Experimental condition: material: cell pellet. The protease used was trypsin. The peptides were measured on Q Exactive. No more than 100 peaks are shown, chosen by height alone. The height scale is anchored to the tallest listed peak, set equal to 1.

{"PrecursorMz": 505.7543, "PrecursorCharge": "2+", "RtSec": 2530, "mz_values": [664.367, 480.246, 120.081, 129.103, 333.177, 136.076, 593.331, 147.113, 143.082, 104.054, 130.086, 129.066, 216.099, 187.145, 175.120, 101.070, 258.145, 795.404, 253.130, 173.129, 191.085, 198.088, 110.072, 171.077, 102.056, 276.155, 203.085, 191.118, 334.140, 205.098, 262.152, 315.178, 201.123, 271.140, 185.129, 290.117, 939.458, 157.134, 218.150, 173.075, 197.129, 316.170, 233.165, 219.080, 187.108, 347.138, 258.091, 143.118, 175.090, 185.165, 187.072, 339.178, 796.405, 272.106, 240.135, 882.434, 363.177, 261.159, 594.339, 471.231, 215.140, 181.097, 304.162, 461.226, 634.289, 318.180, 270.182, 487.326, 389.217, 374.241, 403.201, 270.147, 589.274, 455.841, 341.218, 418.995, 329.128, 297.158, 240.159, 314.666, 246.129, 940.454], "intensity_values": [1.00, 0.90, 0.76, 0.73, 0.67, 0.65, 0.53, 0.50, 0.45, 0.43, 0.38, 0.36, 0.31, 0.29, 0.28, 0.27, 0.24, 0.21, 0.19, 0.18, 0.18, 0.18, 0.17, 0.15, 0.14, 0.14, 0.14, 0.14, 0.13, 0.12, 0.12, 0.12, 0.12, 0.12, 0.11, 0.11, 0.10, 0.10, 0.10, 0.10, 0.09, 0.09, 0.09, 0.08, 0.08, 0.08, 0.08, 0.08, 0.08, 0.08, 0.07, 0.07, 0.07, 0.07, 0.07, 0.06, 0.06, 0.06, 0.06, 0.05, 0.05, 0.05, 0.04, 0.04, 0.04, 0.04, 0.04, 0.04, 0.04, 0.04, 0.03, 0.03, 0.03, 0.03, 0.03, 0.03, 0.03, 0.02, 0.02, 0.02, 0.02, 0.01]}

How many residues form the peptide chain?
10 residues in total.

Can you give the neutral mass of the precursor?
1009.494 Da; that is (m/z − 1.00728) times 2.

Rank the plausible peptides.
AGSMALFGEK
Match confidence: confident, 99%
Other possibilities: -

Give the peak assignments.
y1 (147.11); y2 (276.16); y3 (333.18); y4 (480.25); y5 (593.33); y6 (664.37); y7 (795.40); y8 (882.43); y9 (939.46); b2 (129.07); b3 (216.10); b4 (347.14); y1-H2O (129.10); y1-NH3 (130.09); y2-H2O (258.15); y9-H2O++ (461.23); b3-H2O (198.09); b4-H2O (329.13); a2 (101.07); int AL-CO (157.13); int MA-CO (175.09); int AL (185.13); int GE (187.07); int SM-CO (191.09); int MA (203.09); int FG (205.10); int SM (219.08); int LF-CO (233.17); int LF (261.16); int SMA-H2O (272.11); int SMA (290.12); int MAL (316.17); int LFG (318.18); int FGE (334.14); int ALFG (389.22); int SMAL (403.20); E immonium (102.06); M immonium (104.05); F immonium (120.08); y5 iso1 (594.34); y7 iso1 (796.41); y9 iso1 (940.45)

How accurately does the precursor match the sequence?
Theoretical m/z = 505.7524, thus error = +3.7 ppm.

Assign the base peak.
Peak m/z 664.367 -> y6: the last 6 residues (ALFGEK), charge 1+.